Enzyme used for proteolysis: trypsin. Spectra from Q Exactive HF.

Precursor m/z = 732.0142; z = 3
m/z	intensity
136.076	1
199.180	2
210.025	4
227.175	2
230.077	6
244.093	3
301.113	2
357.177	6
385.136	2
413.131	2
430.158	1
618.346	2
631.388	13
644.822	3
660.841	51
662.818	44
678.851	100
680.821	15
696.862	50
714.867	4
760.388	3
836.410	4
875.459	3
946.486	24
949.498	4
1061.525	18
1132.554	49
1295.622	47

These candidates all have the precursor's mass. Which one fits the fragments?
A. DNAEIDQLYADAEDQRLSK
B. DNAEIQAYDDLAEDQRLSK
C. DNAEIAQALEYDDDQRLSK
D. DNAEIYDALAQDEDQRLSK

A, sequence DNAEIDQLYADAEDQRLSK. Number of matched b and y ions: 9 for A, 6 for B, 4 for C and 5 for D.

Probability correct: 0.99
Annotated peaks: 631.388 -> y5, 875.459 -> y7, 946.486 -> y8, 1061.525 -> y9, 1132.554 -> y10, 1295.622 -> y11, 230.077 -> b2, 301.113 -> b3, 430.158 -> b4, 413.131 -> b4-NH3, 357.177 -> internal IDQ, 136.076 -> imm(Y)